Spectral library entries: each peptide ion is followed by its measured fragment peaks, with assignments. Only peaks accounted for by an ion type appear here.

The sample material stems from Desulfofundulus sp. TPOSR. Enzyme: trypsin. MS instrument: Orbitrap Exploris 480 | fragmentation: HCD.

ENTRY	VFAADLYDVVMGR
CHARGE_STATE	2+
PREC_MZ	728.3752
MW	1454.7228
mz:104.054, ab:324, ion:imm. M
mz:120.081, ab:482, ion:imm. F
mz:219.151, ab:827, ion:a2
mz:247.145, ab:633, ion:b2
mz:258.111, ab:139, ion:int(AAD)
mz:318.183, ab:255, ion:b3
mz:462.253, ab:186, ion:y4
mz:561.318, ab:287, ion:y5
mz:676.349, ab:350, ion:y6
mz:839.416, ab:947, ion:y7
mz:952.496, ab:399, ion:y8
mz:1067.522, ab:575, ion:y9
mz:1138.568, ab:589, ion:y10
mz:1209.599, ab:1000, ion:y11
END
Conf.: confident

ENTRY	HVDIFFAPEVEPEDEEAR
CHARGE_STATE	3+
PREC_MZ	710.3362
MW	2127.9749
mz:102.055, ab:67, ion:imm. E
mz:110.072, ab:95, ion:imm. H
mz:120.081, ab:212, ion:imm. F
mz:175.119, ab:69, ion:y1
mz:199.109, ab:123, ion:int(PE-28)
mz:227.103, ab:387, ion:int(PE)
mz:229.120, ab:58, ion:int(DI)
mz:233.165, ab:69, ion:int(IF-28)
mz:246.157, ab:86, ion:y2
mz:261.160, ab:81, ion:int(IF)
mz:326.173, ab:131, ion:int(PEV)
mz:352.163, ab:61, ion:b3
mz:423.187, ab:312, ion:y7^2
mz:455.215, ab:139, ion:int(PEVE)
mz:465.246, ab:98, ion:b4
mz:504.243, ab:106, ion:y4
mz:612.317, ab:223, ion:b5
mz:619.269, ab:118, ion:y5
mz:650.287, ab:102, ion:y11^2
mz:748.309, ab:88, ion:y6
mz:759.384, ab:251, ion:b6
mz:802.426, ab:78, ion:a7
mz:830.423, ab:586, ion:b7
mz:845.367, ab:1000, ion:y7
mz:956.404, ab:52, ion:y8-18
mz:974.410, ab:254, ion:y8
mz:1056.519, ab:171, ion:b9
mz:1073.475, ab:177, ion:y9
mz:1202.520, ab:61, ion:y10
mz:1299.579, ab:132, ion:y11
END
Conf.: confident

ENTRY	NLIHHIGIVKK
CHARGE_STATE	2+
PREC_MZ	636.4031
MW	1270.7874
mz:110.072, ab:318, ion:imm. H
mz:129.103, ab:1000, ion:y1-18
mz:130.087, ab:154, ion:y1-17
mz:147.113, ab:380, ion:y1
mz:200.140, ab:597, ion:a2
mz:228.135, ab:717, ion:b2
mz:275.209, ab:307, ion:y2
mz:341.219, ab:213, ion:b3
mz:449.768, ab:143, ion:b8^2
mz:466.298, ab:380, ion:y8^2
mz:478.283, ab:195, ion:b4
mz:522.844, ab:271, ion:y9^2
mz:544.384, ab:224, ion:y5
mz:615.338, ab:224, ion:b5
mz:627.892, ab:355, ion:precursor-17^2
mz:657.464, ab:156, ion:y6
mz:728.424, ab:187, ion:b6
mz:794.527, ab:557, ion:y7
mz:898.533, ab:405, ion:b8
mz:931.588, ab:777, ion:y8
mz:997.599, ab:399, ion:b9
mz:1125.691, ab:134, ion:b10
END
Conf.: confident

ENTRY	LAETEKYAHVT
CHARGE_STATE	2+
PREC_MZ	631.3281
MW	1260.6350
mz:102.056, ab:146, ion:y1-18
mz:110.072, ab:694, ion:imm. H
mz:157.134, ab:744, ion:a2
mz:185.129, ab:1000, ion:b2
mz:201.088, ab:146, ion:int(AE)
mz:219.136, ab:230, ion:y2
mz:314.173, ab:227, ion:b3
mz:356.196, ab:147, ion:y3
mz:500.263, ab:180, ion:int(KYAH)
mz:522.264, ab:959, ion:b9^2
mz:539.266, ab:195, ion:y9^2
mz:571.798, ab:215, ion:b10^2
mz:574.785, ab:308, ion:y10^2
mz:622.320, ab:258, ion:precursor-18^2
mz:718.392, ab:243, ion:y6
mz:829.429, ab:287, ion:y7-18
mz:847.433, ab:237, ion:y7
mz:906.461, ab:287, ion:b8
mz:948.486, ab:285, ion:y8
mz:1015.520, ab:195, ion:a9
mz:1043.527, ab:404, ion:b9
mz:1077.524, ab:397, ion:y9
mz:1148.568, ab:136, ion:y10
END
Conf.: confident